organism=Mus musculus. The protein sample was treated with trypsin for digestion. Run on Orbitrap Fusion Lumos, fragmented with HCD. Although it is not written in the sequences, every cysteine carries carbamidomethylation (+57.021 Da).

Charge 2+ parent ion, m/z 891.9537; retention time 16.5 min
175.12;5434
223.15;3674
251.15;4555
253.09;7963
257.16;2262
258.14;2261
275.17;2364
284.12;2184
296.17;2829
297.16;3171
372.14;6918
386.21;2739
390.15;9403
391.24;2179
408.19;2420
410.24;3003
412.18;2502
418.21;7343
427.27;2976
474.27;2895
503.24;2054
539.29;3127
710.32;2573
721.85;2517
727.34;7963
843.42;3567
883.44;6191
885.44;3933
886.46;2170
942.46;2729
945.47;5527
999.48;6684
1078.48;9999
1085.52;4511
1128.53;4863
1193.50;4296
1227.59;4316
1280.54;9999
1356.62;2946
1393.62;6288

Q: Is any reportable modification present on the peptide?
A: No reportable modification.

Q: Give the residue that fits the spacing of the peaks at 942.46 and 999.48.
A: Taking the difference yields 57.02, in agreement with glycine (G), residue mass 57.02.

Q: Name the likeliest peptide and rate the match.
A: {"QGKLEVEGGPGEQAQQK": "99%"}

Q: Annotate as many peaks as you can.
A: 257.16 y2-H2O | 258.14 y2-NH3 | 275.17 y2 | 284.12 int. PGE | 296.17 b3-H2O | 297.16 b3-NH3 | 386.21 y3-NH3 | 410.24 b4-NH3 | 412.18 int. PGEQ | 427.27 b4 | 474.27 y4 | 539.29 b5-NH3 | 883.44 precursor-NH3^2 | 885.44 y8 | 942.46 y9 | 999.48 y10 | 1128.53 y11 | 1227.59 y12

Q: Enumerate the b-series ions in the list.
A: b4.

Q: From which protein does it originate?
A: Transcription elongation factor A protein-like 5 (Tceal5, Q8CCT4), residues 44 to 60.